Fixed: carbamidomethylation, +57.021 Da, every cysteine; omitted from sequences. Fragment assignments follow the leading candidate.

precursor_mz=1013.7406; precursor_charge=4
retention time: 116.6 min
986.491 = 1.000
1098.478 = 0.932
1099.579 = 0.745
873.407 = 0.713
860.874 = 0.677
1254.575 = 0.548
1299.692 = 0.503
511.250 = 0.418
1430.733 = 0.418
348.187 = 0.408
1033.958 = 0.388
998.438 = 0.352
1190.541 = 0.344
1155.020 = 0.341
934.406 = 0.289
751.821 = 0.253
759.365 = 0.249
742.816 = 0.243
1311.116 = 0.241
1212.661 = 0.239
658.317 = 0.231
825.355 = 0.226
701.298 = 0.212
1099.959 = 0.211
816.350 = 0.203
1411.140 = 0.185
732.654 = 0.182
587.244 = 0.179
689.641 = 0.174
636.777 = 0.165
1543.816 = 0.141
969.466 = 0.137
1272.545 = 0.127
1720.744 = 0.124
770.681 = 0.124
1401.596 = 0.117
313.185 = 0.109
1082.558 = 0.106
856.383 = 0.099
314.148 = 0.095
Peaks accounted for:
mz,ion
986.491,y8
1098.478,b19++
1099.579,y9
873.407,y7
860.874,b15++
1254.575,b22++
1299.692,y11
511.250,y4
1430.733,y12
348.187,y3
1033.958,b18++
998.438,b17++
1190.541,b21++
1155.020,b20++
934.406,b16++
751.821,b13++
759.365,y6
742.816,b13-H2O++
1311.116,b23++
1212.661,y10
658.317,y5
825.355,b14++
701.298,b12++
816.350,b14-H2O++
1411.140,b25-H2O++
732.654,b19+++
587.244,b10++
689.641,b18+++
636.777,b11++
1543.816,y13
969.466,y8-NH3
1272.545,b11
1720.744,b15
1401.596,b12
313.185,internal IAQ
1082.558,y9-NH3
856.383,y7-NH3
Possible peptides:
- PEEVHHGEEEVETFAFQAEIAQLMSLIINTFYSNK isolated at M+1: 0.90
Mods: none; Formula: C182H272N44O59S; Calculated mass: 4049.9357 Da; Bonds covered: 23 of 34; Species: Homo sapiens; Stretches of unproven order: P1-E10, S33-K35

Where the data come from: Sample from Homo sapiens. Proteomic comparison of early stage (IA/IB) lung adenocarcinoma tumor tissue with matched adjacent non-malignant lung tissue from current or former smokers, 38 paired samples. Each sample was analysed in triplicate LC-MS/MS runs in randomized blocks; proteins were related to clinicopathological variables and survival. For digestion, trypsin was used. Fragmentation mode: HCD.